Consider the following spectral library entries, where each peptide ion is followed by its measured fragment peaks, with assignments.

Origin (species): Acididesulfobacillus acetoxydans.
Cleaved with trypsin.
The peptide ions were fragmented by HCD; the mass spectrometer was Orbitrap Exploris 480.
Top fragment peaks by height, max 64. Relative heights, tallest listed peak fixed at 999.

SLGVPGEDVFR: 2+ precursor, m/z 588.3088
<peaks>
    mz = 101.072; I = 23
    mz = 102.055; I = 16; id = imm E
    mz = 104.053; I = 16
    mz = 110.071; I = 14
    mz = 120.081; I = 47; id = imm F
    mz = 129.103; I = 303
    mz = 130.086; I = 13
    mz = 136.076; I = 19
    mz = 147.113; I = 21
    mz = 155.082; I = 19; id = int PG
    mz = 157.134; I = 12
    mz = 173.129; I = 262; id = a2
    mz = 175.120; I = 76; id = y1
    mz = 185.129; I = 20
    mz = 197.129; I = 15; id = int VP
    mz = 199.180; I = 15
    mz = 201.125; I = 206; id = b2
    mz = 218.150; I = 12
    mz = 240.135; I = 12; id = b3-18
    mz = 242.150; I = 22
    mz = 258.146; I = 472; id = b3
    mz = 283.142; I = 52
    mz = 312.181; I = 26
    mz = 329.220; I = 162; id = a4
    mz = 357.217; I = 52; id = b4
    mz = 399.154; I = 14; id = int PGED
    mz = 410.205; I = 144; id = y7(2+)
    mz = 421.258; I = 51; id = y3
    mz = 425.262; I = 19
    mz = 498.221; I = 15; id = int PGEDV
    mz = 502.786; I = 16
    mz = 503.283; I = 20
    mz = 511.253; I = 13
    mz = 522.837; I = 25
    mz = 536.284; I = 31; id = y4
    mz = 540.309; I = 26
    mz = 571.320; I = 12
    mz = 579.818; I = 14
    mz = 580.326; I = 30
    mz = 598.171; I = 16
    mz = 618.384; I = 12
    mz = 627.367; I = 13
    mz = 665.324; I = 15; id = y5
    mz = 666.413; I = 44
    mz = 708.685; I = 16
    mz = 709.017; I = 29
    mz = 709.350; I = 21
    mz = 722.349; I = 68; id = y6
    mz = 729.426; I = 12
    mz = 746.711; I = 14
    mz = 781.438; I = 58
    mz = 784.950; I = 14
    mz = 787.525; I = 13
    mz = 801.397; I = 14; id = y7-18
    mz = 802.386; I = 30
    mz = 819.404; I = 999; id = y7
    mz = 823.318; I = 29
    mz = 894.521; I = 55
    mz = 914.564; I = 18
    mz = 915.562; I = 27
    mz = 916.566; I = 41
    mz = 975.498; I = 142; id = y9
    mz = 1022.571; I = 17
    mz = 1079.607; I = 50
</peaks>
Match probability: 0.99